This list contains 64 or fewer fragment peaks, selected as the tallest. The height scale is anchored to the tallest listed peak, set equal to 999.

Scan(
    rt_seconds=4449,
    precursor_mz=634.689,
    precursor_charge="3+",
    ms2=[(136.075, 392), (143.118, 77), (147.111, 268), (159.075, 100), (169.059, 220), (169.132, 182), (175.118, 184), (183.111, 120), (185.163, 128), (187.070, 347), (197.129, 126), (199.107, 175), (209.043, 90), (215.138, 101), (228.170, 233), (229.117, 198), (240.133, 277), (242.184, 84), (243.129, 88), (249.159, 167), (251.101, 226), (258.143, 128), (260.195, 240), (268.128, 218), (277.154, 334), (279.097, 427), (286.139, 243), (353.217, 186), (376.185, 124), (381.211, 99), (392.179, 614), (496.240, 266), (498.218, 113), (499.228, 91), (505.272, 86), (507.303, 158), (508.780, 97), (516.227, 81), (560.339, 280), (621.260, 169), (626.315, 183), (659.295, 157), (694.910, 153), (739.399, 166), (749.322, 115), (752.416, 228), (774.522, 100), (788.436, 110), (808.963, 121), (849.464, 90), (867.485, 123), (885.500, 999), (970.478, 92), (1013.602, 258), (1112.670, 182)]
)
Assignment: EGVLDYLVKPVEGDKLK [99%]
Molecular formula: C87H144N20O27
Intensity explained: 76%
Bonds covered: 11 of 16
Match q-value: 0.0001
Observed mass: 1901.045 Da
Fragment assignments: Y immonium 136.08; y1+ 147.11; a2+ 159.08; b2-H2O+ 169.06; internal PV-CO 169.13; b2+ 187.07; internal PV 197.13; internal VK 228.17; internal LD 229.12; y2-H2O+ 242.18; internal YL-CO 249.16; internal DY-CO 251.10; a3+ 258.14; y2+ 260.20; b3-H2O+ 268.13; internal YL 277.15; internal DY 279.10; b3+ 286.14; b4-H2O+ 381.21; internal LDY 392.18; b5-H2O+ 496.24; internal PVEGD 498.22; y9++ 507.30; y5+ 560.34; internal PVEGDK 626.32; b6-H2O+ 659.30; y12++ 694.91; y13++ 752.42; y7+ 788.44; y14++ 808.96; y8-H2O+ 867.49; y8+ 885.50; y9+ 1013.60; y10+ 1112.67

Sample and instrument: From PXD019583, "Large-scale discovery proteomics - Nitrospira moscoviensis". The specimen is from Nitrospira moscoviensis. Proteins were digested with trypsin. For these measurements the instrument was Q Exactive.